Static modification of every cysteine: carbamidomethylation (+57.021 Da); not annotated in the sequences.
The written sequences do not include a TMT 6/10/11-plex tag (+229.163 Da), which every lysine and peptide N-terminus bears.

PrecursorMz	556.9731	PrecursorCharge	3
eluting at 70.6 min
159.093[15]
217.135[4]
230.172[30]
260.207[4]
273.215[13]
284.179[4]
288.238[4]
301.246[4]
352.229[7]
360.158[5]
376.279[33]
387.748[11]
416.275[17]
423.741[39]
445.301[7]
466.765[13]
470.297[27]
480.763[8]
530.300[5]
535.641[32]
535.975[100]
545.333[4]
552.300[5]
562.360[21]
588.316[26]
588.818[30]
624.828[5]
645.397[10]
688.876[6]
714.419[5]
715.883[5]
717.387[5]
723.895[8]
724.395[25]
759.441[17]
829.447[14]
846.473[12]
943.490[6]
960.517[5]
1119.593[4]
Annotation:
- imm. W, 159.09
- tag ion, 230.17
- b3-17(2+), 284.18
- internal PFD, 360.16
- y1, 376.28
- b5(2+), 423.74
- b2-17, 470.30
- b6(2+), 480.76
- precursor-64(3+), 535.64
- y2-17, 545.33
- y2, 562.36
- y3-64, 645.40
- b4-17, 714.42
- y4-64, 759.44
- b5-17, 829.45
- b5, 846.47
- b6-17, 943.49
- b6, 960.52
Interpretation: TRPFDNM(+15.99)WK
P(correct): 0.99
Alternative assignments: none
Mods: oxidation on M7 | Calculated mass: 1667.8859 Da | Mass error: +6.9 ppm | Intensity explained: 48% | Cleavages seen: 4 of 8 | Protein: DUF3893 domain-containing protein (Dhaf_0647, B8FVS6)

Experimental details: The material is from Desulfitobacterium hafniense DCB-2. Conditions of this sample: strain: DCB-2; material: cells; extract: OFF-Gel peptide fraction; fraction: 12. Enzyme used for proteolysis: trypsin. Measured on Orbitrap Fusion Lumos (HCD).